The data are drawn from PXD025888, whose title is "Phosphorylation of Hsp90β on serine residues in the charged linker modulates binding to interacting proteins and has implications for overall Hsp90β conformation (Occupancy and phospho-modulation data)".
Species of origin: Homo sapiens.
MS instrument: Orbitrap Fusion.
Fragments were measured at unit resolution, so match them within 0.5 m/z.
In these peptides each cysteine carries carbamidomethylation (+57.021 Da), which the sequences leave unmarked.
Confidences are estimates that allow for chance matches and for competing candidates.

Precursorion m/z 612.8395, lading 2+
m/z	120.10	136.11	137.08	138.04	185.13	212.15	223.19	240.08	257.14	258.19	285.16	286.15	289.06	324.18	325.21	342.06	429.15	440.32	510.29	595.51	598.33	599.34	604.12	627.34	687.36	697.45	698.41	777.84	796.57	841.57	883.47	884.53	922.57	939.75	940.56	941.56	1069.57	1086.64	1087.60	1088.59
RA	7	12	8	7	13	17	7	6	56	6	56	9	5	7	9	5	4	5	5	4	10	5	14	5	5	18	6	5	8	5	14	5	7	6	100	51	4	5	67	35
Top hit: HFGSVVAQTIR[Label:13C(6)15N(4)] (0.99)
Modifications: a heavy SILAC label on R11
Elemental formula: C48[13C]6H87N13[15N]4O15
Error: -0.5 ppm
Cleavages seen: 8 of 10
Protein: FAS-associated factor 1 (FAF1, Q9UNN5)
Precursor neutral mass: 1223.664 Da
Assigned peaks: 940.56 -> y9, 1087.60 -> y10, 285.16 -> b2, 257.14 -> a2, 941.56 -> y9 M+1, 1088.59 -> y10 M+1, 697.45 -> y6, 604.12 -> parent-H2O^2, 883.47 -> y8, 185.13 -> y1, 598.33 -> y5, 325.21 -> b3-NH3, 796.57 -> y7, 120.10 -> imm. F, 922.57 -> y9-H2O, 324.18 -> b3-H2O, 698.41 -> b7, 884.53 -> y8 M+1, 342.06 -> b3, 627.34 -> b6, 1069.57 -> y10-H2O, 429.15 -> b4